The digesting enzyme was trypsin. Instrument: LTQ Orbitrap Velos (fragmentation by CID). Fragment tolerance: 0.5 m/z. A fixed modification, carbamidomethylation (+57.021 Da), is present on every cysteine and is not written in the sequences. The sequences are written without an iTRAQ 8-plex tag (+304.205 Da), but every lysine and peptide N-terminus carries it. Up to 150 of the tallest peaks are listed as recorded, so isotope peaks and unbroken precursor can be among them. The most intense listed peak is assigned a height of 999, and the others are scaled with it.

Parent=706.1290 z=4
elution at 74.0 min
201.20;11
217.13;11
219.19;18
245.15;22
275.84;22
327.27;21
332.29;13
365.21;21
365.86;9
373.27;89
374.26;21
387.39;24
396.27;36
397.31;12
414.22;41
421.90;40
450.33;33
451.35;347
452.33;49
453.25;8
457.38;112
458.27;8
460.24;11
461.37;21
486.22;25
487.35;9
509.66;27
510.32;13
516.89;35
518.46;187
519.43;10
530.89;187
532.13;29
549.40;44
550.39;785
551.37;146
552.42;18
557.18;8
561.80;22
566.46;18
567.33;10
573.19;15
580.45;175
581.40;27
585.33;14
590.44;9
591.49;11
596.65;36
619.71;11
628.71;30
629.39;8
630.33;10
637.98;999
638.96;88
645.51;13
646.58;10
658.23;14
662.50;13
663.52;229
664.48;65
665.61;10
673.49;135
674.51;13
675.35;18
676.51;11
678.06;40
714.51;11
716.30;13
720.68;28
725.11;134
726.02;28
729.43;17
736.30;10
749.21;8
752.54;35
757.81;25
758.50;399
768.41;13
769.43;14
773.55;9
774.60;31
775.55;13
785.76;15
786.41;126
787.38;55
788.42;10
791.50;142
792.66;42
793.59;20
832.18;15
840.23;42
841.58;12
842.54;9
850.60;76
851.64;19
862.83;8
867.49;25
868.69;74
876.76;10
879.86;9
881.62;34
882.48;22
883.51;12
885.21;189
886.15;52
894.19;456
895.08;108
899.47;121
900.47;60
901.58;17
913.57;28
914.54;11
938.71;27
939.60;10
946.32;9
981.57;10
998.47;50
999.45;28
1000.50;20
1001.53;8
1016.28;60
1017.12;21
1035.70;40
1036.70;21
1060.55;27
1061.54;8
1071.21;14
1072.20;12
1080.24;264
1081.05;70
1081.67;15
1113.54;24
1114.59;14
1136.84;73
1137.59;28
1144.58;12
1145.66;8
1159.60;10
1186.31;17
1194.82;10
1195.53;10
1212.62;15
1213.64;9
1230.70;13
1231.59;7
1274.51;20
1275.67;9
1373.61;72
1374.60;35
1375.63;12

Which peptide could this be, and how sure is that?
DHGDLAFVDVPNDSPFQIVK (prob. 99%)

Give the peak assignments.
- 365.21: b4^2
- 396.27: y4^2
- 451.35: y1
- 452.33: y1+i
- 457.38: b6^2
- 518.46: y6^2
- 530.89: b7^2
- 550.39: y2
- 551.37: y2+i
- 561.80: y7^2
- 580.45: b8^2
- 637.98: b9^2
- 663.52: y3
- 664.48: y3+i
- 725.11: y10^2
- 791.50: y4
- 792.66: y4+i
- 850.60: b13^2
- 881.62: y13^2
- 885.21: b14-H2O^2
- 894.19: b14^2
- 913.57: b6
- 914.54: b6+i
- 938.71: y5
- 939.60: y5+i
- 1035.70: y6
- 1036.70: y6+i
- 1060.55: b7
- 1061.54: b7+i
- 1080.24: b17^2
- 1373.61: b10
- 1374.60: b10+i

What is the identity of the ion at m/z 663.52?
Ion: y3. m/z: 663.52. Corresponds to the last 3 residues (IVK), charge 1+.